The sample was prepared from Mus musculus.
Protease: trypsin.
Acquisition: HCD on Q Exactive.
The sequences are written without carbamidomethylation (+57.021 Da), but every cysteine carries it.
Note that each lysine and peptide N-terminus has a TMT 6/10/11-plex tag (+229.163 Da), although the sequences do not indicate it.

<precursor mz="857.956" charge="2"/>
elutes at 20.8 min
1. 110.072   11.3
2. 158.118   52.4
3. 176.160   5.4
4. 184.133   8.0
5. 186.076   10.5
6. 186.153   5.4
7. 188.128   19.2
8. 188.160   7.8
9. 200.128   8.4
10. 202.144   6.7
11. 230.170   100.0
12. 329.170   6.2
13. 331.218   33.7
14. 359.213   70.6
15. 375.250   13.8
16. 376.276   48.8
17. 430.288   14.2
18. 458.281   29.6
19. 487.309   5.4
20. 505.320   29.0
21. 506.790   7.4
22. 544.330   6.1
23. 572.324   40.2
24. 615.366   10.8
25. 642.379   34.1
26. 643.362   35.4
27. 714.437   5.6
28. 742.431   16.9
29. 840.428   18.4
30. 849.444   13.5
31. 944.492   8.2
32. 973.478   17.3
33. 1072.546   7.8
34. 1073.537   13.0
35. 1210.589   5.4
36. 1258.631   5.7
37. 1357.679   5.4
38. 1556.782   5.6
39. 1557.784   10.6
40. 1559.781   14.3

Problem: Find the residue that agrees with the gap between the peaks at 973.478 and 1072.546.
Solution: The interval measures 99.068 and matches valine (V), residue mass 99.068.

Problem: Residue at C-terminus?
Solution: It is lysine (K).

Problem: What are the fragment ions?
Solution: 376.28: y1; 505.32: y2; 642.38: y3; 973.48: y6; 1072.55: y7; 359.21: b1; 458.28: b2; 572.32: b3; 643.36: b4; 742.43: b5; 944.49: b7; 1073.54: b8; 1210.59: b9; 487.31: y2-H2O; 840.43: b6-NH3; 331.22: a1; 430.29: a2; 544.33: a3; 615.37: a4; 714.44: a5; 849.44: prec-NH3^2; 110.07: immonium H; 230.17: intact tag

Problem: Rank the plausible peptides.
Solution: EVNAVDSEHEK
Match probability: 0.99

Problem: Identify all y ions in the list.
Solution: y1, y2, y3, y6 and y7.

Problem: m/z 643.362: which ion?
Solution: Peak at m/z 643.362, assigned b4: the first 4 residues (EVNA), charge 1+.